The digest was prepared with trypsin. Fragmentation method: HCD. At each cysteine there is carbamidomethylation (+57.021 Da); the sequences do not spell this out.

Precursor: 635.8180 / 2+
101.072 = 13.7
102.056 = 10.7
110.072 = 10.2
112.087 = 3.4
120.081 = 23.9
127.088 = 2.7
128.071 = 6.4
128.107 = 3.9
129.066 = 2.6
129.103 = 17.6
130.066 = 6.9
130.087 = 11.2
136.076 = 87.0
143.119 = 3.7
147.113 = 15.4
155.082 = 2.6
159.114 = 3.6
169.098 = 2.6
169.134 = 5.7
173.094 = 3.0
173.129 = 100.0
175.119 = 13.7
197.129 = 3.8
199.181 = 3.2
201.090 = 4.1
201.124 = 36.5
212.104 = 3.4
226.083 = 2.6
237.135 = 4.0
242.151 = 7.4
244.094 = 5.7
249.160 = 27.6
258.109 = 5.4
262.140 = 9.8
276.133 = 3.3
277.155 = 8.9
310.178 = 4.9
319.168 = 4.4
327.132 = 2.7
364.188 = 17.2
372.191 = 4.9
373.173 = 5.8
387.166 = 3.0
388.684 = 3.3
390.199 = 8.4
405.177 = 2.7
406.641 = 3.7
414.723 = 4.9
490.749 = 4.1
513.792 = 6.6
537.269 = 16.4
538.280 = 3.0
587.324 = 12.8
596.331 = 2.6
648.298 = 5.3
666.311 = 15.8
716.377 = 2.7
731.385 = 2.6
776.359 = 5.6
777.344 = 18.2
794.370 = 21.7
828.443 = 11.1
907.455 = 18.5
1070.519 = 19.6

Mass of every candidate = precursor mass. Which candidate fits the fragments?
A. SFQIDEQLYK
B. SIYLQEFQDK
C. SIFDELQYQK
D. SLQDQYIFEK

Candidate B: SIYLQEFQDK. The counts of b and y ions that match are 2 for A, 10 for B, 3 for C and 3 for D.

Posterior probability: 0.99
Ion assignments: imm(Q) at 101.072; imm(E) at 102.056; imm(F) at 120.081; y1-H2O at 129.103; y1-NH3 at 130.087; imm(Y) at 136.076; y1 at 147.113; a2 at 173.129; b2 at 201.124; int. LQ at 242.151; int. QD at 244.094; int. IY-CO at 249.160; int. QE at 258.109; y2 at 262.140; int. FQ at 276.133; int. IY at 277.155; b3 at 364.188; y3-H2O at 372.191; y3-NH3 at 373.173; int. QEF-H2O at 387.166; y6-H2O^2 at 388.684; y3 at 390.199; int. QEF at 405.177; y4 at 537.269; b5-H2O at 587.324; y5-H2O at 648.298; y5 at 666.311; y6-H2O at 776.359; y6-NH3 at 777.344; y6 at 794.370; y7 at 907.455; y8 at 1070.519